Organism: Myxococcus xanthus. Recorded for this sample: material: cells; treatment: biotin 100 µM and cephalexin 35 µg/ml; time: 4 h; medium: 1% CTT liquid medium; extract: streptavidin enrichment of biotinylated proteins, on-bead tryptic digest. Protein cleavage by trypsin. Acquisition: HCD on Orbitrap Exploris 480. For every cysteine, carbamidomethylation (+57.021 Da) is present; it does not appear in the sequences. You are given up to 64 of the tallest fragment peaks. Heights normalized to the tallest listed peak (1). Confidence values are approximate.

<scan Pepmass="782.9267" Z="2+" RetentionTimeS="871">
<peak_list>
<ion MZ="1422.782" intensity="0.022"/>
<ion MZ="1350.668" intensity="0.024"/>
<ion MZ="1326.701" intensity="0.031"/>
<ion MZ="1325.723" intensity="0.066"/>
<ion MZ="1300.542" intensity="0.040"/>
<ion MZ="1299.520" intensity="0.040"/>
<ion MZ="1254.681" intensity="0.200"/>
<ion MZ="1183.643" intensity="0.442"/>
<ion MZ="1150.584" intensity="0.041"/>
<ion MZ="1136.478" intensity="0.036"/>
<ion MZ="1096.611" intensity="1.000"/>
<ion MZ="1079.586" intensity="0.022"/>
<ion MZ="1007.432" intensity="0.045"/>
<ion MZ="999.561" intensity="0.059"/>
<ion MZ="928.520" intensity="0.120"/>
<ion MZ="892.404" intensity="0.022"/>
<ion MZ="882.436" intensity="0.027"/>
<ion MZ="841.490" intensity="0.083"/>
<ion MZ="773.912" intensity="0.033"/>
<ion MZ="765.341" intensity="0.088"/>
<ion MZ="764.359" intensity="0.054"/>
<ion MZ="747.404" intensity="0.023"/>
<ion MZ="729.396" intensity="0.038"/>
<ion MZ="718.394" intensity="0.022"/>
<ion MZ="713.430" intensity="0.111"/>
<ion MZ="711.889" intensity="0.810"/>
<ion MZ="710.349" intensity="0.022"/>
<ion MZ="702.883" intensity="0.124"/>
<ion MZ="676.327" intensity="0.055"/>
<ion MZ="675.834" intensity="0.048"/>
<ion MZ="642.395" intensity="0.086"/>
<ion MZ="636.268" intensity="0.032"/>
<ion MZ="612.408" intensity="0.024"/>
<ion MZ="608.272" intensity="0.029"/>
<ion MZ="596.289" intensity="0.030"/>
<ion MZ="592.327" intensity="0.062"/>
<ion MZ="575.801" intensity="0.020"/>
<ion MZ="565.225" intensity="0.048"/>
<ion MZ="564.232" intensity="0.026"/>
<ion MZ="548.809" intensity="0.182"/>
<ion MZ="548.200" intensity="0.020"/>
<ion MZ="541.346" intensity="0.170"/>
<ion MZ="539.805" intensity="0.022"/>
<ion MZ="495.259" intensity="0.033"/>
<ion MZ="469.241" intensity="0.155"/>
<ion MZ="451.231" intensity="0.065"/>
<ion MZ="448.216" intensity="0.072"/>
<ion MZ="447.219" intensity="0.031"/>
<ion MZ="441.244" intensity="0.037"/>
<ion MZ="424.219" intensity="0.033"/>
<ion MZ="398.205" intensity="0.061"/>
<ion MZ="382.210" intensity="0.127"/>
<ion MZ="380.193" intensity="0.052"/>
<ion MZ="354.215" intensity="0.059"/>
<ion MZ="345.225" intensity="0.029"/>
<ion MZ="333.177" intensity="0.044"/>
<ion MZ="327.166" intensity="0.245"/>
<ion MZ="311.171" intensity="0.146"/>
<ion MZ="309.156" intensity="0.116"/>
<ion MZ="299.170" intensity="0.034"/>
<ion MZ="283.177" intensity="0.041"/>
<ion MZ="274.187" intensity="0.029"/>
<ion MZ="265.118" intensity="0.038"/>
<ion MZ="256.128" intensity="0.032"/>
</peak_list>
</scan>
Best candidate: AAPAASPASQATPVAVR, 99%
Modified residues: none
Formula: C67H113N21O22
Theoretical neutral mass: 1563.8369 Da
Precursor error: +1.2 ppm
Matched intensity: 79%
Order not shown by the fragments: P13-V14, V16-R17
Peaks accounted for:
y2	274.187
y3	345.225
y5	541.346
y6	642.395
y7	713.430
y8	841.490
y9	928.520
y10	999.561
y11	1096.611
y11 2+	548.809
y12	1183.643
y12 2+	592.327
y13	1254.681
y14	1325.723
y15	1422.782
y15 2+	711.889
y16 2+	747.404
b4	311.171
b5	382.210
b6	469.241
y11-NH3	1079.586
y11-H2O 2+	539.805
y15-H2O 2+	702.883
b6-H2O	451.231
a4	283.177
a5	354.215
a6	441.244
int. ASP	256.128
int. PAAS	327.166
int. QATP	398.205
int. PAASP	424.219
int. PAASPA	495.259